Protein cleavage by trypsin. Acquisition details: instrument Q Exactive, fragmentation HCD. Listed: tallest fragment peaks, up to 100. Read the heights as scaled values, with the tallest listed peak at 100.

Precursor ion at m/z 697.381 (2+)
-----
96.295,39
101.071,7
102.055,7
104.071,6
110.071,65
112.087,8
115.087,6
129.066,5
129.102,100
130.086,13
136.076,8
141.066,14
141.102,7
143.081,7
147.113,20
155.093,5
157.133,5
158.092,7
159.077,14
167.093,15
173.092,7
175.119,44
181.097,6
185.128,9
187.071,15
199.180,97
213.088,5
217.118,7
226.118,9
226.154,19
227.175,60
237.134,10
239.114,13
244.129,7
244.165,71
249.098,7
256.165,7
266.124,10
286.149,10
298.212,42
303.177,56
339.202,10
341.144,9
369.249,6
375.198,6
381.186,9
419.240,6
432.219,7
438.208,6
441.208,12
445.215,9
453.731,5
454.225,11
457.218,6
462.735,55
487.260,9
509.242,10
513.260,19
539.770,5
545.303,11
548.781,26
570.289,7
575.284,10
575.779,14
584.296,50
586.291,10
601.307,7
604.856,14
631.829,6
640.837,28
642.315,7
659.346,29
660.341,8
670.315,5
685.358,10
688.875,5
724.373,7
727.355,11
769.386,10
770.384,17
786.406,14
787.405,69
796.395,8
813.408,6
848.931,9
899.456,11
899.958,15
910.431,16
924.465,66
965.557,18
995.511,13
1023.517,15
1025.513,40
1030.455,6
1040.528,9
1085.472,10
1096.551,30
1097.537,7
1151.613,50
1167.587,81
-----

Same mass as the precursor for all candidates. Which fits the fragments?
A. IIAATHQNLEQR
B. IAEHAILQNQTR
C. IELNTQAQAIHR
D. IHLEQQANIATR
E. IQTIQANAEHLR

Answer: A
Match counts for b and y ions: 18 for A, 3 for B, 3 for C, 3 for D and 2 for E.

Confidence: 0.99
Assignments:
175.119: y1
303.177: y2
432.219: y3
545.303: y4
659.346: y5
787.405: y6
924.465: y7
462.735: y7++
1025.513: y8
513.260: y8++
1096.551: y9
548.781: y9++
1167.587: y10
584.296: y10++
640.837: y11++
227.175: b2
298.212: b3
369.249: b4
158.092: y1-NH3
286.149: y2-NH3
642.315: y5-NH3
770.384: y6-NH3
453.731: y7-H2O++
454.225: y7-NH3++
539.770: y9-H2O++
575.779: y10-NH3++
631.829: y11-H2O++
199.180: a2
115.087: AA-CO internal
143.081: AA internal
157.133: IA-CO internal
173.092: AT internal
185.128: IA internal
226.118: AAT-H2O internal
239.114: TH internal
244.129: AAT internal
256.165: IAA internal
266.124: HQ internal
381.186: AATH internal
438.208: ATHQ internal
101.071: imm Q
102.055: imm E
110.071: imm H
112.087: imm R-NH3